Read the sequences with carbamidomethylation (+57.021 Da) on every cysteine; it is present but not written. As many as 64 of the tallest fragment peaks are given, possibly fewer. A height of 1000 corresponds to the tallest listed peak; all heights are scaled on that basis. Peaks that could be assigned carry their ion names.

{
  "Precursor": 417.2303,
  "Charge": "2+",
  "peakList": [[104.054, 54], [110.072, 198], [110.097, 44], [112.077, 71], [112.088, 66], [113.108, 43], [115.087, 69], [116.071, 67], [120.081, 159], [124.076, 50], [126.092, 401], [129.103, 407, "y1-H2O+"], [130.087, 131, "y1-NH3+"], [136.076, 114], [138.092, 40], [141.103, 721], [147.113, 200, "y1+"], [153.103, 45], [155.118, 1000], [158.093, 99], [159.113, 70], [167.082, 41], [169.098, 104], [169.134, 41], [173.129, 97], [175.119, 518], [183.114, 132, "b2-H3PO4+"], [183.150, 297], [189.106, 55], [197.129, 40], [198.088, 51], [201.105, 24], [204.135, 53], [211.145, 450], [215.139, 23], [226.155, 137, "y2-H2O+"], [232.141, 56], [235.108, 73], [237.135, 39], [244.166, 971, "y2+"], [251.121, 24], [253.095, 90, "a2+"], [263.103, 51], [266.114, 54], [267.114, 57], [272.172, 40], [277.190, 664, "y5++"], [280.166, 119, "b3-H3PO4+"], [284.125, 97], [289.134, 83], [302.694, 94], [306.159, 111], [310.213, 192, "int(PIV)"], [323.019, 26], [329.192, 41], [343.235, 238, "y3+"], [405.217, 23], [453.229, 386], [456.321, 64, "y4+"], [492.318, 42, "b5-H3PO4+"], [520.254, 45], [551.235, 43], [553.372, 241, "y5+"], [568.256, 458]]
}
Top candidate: S[+79.9663]LPIVPK (prob. 0.99)
Molecular formula: C36H65N8O12P
Calculated mass: 832.4460 Da
Precursor mass error: +0.1 ppm
Explained intensity: 34%
Backbone bonds with an ion: 5 of 6
Neutral mass: 832.446 Da
Residues whose order the peaks leave open: S1-L2

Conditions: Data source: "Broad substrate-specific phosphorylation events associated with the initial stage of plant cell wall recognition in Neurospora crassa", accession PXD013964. Source species: Neurospora crassa. Sample details: strain: FGSC 2489; genotype: wild type; medium: Vogel's salts, pre-grown on 2% sucrose; treatment: D-glucose; dose: 2 mM; time: 2 minute; extract: IMAC phosphopeptide enrichment. Acquisition was done on Q Exactive.